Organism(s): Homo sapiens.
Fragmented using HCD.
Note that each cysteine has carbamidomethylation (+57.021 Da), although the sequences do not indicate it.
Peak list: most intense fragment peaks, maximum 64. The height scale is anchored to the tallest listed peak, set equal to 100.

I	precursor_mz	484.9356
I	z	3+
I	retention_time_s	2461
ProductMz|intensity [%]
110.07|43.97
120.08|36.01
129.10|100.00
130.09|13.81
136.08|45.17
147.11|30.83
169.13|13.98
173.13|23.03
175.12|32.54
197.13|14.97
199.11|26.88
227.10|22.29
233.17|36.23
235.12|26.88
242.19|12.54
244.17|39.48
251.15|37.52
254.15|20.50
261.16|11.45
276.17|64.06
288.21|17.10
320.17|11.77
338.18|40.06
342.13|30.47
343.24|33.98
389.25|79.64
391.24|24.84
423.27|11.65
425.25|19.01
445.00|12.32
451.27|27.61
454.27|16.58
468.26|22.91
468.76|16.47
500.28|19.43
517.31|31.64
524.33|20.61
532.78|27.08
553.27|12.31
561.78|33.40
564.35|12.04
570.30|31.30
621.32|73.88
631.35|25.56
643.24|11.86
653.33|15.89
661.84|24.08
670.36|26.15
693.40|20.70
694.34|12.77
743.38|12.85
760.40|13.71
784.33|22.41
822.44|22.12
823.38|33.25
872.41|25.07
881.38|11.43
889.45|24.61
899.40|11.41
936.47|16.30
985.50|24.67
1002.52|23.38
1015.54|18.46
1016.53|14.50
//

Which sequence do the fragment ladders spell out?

The neutral mass calculated from the precursor m/z 484.9356 and charge 3+ is 1451.785 Da.

For the y series, read from the C-terminus and start from water plus a proton (19.018):
y1 175.12: +156.10 = R
y2 276.17: +101.05 = T
y3 389.25: +113.08 = L/I
y4 517.31: +128.06 = Q
y5 631.35: +114.04 = N
y6 760.40: +129.05 = E
y7 889.45: +129.05 = E
Going from the last y ion to the whole peptide (MH+): 563.34 = a gap, left open

Series: b; read from: N-terminus; start: a proton (1.007):
b 451.27: +450.26 = a gap, left open
b 564.35: +113.08 = L/I
b 693.40: +129.05 = E
b 822.44: +129.04 = E

Putting the steps together: <gap 450.26>LEENQLTR. This is not a full sequence. Mass does not tell L from I, so L stands for either.

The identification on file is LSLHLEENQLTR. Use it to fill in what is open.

450.26: LSLH, 450.259 by calculation
Its calculated mass is 1451.773 Da, and the precursor gives 1451.785.

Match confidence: 99%
Peak identities:
ion	m/z
y1	175.12
y2	276.17
y3	389.25
y4	517.31
y5	631.35
y6	760.40
y7	889.45
y9(2+)	570.30
y11(2+)	670.36
b4	451.27
b5	564.35
b6	693.40
b7	822.44
y4-NH3	500.28
y6-NH3	743.38
y7-NH3	872.41
y8-NH3	985.50
y9-NH3(2+)	561.78
y11-NH3(2+)	661.84
a2	173.13
a4	423.27
int SLH-H2O	320.17
int SLH	338.18
Imm-H	110.07